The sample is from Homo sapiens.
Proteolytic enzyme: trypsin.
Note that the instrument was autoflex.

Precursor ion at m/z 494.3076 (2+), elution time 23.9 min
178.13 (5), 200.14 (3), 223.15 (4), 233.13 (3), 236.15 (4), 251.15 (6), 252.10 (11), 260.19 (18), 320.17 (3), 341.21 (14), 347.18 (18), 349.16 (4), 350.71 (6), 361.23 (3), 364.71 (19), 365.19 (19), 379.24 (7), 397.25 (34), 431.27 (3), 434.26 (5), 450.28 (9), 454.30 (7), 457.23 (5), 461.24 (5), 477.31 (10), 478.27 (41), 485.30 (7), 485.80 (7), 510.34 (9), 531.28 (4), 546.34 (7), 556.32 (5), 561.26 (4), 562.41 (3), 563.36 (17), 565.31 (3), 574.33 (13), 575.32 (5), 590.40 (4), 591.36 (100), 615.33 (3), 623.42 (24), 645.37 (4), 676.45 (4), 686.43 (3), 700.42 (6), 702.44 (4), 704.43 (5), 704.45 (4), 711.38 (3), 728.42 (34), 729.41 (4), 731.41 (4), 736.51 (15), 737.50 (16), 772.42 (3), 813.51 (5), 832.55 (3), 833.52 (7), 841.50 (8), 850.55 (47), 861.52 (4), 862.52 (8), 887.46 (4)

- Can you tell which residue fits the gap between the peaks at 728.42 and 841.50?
  A gap of 113.08 fits leucine or isoleucine (L/I), residue mass 113.08.

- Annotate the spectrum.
  591.36 (b5), 850.55 (y7), 478.27 (b4), 397.25 (y3), 728.42 (b6), 623.42 (y5), 364.71 (b6++), 365.19 (b3), 347.18 (b3-H2O), 260.19 (y2), 563.36 (a5), 736.51 (y6), 341.21 (int NLL), 574.33 (b5-NH3), 252.10 (b2), 450.28 (a4), 510.34 (y4), 841.50 (b7), 485.80 (p-NH3++), 454.30 (int NLLL), 485.30 (p-H2O++), 833.52 (y7-NH3), 700.42 (a6), 251.15 (int LH), 813.51 (a7), 223.15 (int LH-CO), 711.38 (b6-NH3)

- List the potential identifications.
  HNLLLHLK
Est. probability: 99%

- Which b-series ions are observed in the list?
  b2, b3, b4, b5, b6 and b7.